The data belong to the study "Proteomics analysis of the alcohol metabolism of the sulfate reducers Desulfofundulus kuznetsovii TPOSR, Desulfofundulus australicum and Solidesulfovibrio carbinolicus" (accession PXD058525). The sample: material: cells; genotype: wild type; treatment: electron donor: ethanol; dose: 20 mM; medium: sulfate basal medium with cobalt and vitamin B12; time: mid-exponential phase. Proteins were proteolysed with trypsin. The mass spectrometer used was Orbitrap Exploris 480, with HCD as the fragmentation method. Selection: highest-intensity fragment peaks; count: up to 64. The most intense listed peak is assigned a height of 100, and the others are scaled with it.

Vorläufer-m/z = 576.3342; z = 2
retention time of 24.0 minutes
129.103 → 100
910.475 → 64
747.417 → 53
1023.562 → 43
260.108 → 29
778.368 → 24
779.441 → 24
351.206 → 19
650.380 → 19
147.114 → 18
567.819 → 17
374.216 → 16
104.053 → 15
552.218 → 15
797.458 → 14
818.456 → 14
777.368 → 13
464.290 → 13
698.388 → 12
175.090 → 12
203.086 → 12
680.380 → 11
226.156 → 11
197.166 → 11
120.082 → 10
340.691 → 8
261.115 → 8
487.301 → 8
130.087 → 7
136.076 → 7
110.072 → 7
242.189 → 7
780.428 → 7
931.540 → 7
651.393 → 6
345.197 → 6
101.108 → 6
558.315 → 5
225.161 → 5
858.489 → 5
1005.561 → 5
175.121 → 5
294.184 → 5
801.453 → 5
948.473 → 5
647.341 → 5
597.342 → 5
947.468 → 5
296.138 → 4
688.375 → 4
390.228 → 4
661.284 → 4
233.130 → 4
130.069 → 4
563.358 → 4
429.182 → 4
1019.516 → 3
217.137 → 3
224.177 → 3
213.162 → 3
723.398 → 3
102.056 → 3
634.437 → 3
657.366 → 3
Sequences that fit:
  KLMESVIGFK | near certain
PTMs: none
Formula: C53H90N12O14S
Intensity explained: 49%
Backbone bonds with an ion: 8 of 9
Precursor neutral mass: 1150.654 Da
Stretches of unproven order: E4-S5
Interpreted peaks:
129.103 → 100 [y1-H2O]
910.475 → 64 [y8]
747.417 → 53 [?]
1023.562 → 43 [y9]
260.108 → 29 [?]
778.368 → 24 [?]
779.441 → 24 [y7]
351.206 → 19 [y3]
650.380 → 19 [?]
147.114 → 18 [y1]
567.819 → 17 [parent-NH3^2]
374.216 → 16 [?]
104.053 → 15 [Imm-M]
552.218 → 15 [?]
797.458 → 14 [?]
818.456 → 14 [?]
777.368 → 13 [?]
464.290 → 13 [y4]
698.388 → 12 [?]
175.090 → 12 [?]
203.086 → 12 [?]
680.380 → 11 [?]
226.156 → 11 [?]
197.166 → 11 [?]
120.082 → 10 [Imm-F]
340.691 → 8 [?]
261.115 → 8 [?]
487.301 → 8 [?]
130.087 → 7 [y1-NH3]
136.076 → 7 [?]
110.072 → 7 [?]
242.189 → 7 [b2]
780.428 → 7 [?]
931.540 → 7 [?]
651.393 → 6 [?]
345.197 → 6 [?]
101.108 → 6 [a1]
558.315 → 5 [?]
225.161 → 5 [b2-NH3]
858.489 → 5 [b8]
1005.561 → 5 [b9]
175.121 → 5 [?]
294.184 → 5 [y2]
801.453 → 5 [b7]
948.473 → 5 [?]
647.341 → 5 [?]
597.342 → 5 [?]
947.468 → 5 [?]
296.138 → 4 [?]
688.375 → 4 [b6]
390.228 → 4 [y7^2]
661.284 → 4 [?]
233.130 → 4 [?]
130.069 → 4 [?]
563.358 → 4 [y5]
429.182 → 4 [?]
1019.516 → 3 [?]
217.137 → 3 [?]
224.177 → 3 [b2-H2O]
213.162 → 3 [?]
723.398 → 3 [?]
102.056 → 3 [Imm-E]
634.437 → 3 [?]
657.366 → 3 [?]
Likely interfering peptide: AGKPATATVLAPYAQLR/3 at m/z 576.67, with y1 175.121, y4 487.301, b7 597.342, b8 698.388, y6 747.417, b9 797.458, y7 818.456, y8 931.540